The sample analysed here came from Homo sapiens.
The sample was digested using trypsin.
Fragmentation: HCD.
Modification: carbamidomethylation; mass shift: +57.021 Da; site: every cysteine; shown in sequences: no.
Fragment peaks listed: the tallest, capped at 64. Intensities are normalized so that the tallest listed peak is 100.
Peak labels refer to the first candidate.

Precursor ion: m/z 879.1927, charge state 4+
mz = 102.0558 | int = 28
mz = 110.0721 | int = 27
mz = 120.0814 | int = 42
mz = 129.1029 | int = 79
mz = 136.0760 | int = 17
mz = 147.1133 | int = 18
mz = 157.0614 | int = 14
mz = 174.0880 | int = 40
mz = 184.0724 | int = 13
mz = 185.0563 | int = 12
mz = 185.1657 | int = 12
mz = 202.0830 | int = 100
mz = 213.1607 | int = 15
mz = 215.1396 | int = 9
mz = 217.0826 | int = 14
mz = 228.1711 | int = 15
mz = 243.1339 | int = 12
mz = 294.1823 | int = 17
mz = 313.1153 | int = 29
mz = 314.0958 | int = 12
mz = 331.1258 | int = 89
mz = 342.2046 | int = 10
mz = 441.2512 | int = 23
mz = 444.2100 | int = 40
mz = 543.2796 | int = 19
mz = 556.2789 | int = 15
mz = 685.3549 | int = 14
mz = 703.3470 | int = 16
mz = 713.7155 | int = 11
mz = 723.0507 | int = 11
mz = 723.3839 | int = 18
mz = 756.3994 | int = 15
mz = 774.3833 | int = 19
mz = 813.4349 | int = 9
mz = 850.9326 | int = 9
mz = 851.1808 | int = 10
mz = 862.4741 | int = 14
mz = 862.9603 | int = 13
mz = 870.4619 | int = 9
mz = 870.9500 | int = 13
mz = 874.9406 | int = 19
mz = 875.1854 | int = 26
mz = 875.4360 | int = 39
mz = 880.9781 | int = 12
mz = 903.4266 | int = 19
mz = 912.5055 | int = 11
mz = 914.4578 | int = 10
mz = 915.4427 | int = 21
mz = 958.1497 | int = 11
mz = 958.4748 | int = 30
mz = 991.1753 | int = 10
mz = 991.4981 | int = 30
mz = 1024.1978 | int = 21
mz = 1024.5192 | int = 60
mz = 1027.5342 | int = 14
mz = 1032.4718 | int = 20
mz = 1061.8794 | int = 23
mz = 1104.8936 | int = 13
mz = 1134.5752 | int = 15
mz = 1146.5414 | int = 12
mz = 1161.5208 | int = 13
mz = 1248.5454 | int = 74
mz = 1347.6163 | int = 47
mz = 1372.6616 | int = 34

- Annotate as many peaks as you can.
  - b(2), 202.0830
- b(3), 331.1258
- y(1)-18, 129.1029
- y(10), 1248.5454
- y(11), 1347.6163
- imm F, 120.0814
- a(2), 174.0880
- b(4), 444.2100
- p-17^4+ 13C2, 875.4360
- y(22)^2+, 1372.6616
- b(3)-18, 313.1153
- imm E, 102.0558
- imm H, 110.0721
- p-17^4+ 13C, 875.1854
- y(3), 441.2512
- y(26)^3+, 1061.8794
- y(22)^3+, 915.4427
- y(8), 1032.4718
- y(6), 774.3833
- p-17^4+, 874.9406
- y(7), 903.4266
- b(5), 543.2796
- b(18)^3+ 13C, 723.3839
- y(1), 147.1133
- y(2), 294.1823
- imm Y, 136.0760
- y(5), 703.3470
- internal VK, 228.1711
- y(4), 556.2789
- internal IV, 213.1607
- internal SE, 217.0826
- b(17)^3+, 685.3549
- b(17)^2+, 1027.5342
- y(27)^3+, 1104.8936
- y(9), 1161.5208
- b(2)-18, 184.0724
- internal EI, 243.1339
- b(2)-17, 185.0563
- internal IV-28, 185.1657
- b(3)-17, 314.0958
- b(18)^3+, 723.0507
- internal EIV, 342.2046
- internal EI-28, 215.1396
- b(14)-18^2+, 813.4349
- b(15)-17^2+, 870.4619

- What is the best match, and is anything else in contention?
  {"NSEIVVKPNLEYKELCHLVSEEEAFDFFK": "99%"}

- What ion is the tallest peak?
  You are looking at b(2) at m/z 202.0830, which corresponds to the first 2 residues (NS), charge 1+.

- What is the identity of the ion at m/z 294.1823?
  m/z 294.1823, ion y(2), the last 2 residues (FK), charge 1+.

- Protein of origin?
  Pseudouridylate synthase PUS7L (PUS7L, Q9H0K6), residues 192 to 220.